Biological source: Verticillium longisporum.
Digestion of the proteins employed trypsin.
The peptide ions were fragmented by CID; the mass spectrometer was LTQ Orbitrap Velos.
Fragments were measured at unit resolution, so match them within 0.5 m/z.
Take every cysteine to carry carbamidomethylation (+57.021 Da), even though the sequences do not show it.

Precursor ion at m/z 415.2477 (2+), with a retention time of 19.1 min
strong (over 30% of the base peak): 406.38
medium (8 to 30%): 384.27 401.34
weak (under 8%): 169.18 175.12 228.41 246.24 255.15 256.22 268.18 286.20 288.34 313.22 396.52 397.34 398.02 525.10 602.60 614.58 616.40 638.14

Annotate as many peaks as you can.
288.34 -> y2, 401.34 -> y3, 384.27 -> y3-17, 313.22 -> b3-17, 406.38 -> prec-18^2+

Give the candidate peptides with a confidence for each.
QSNVILR (98%)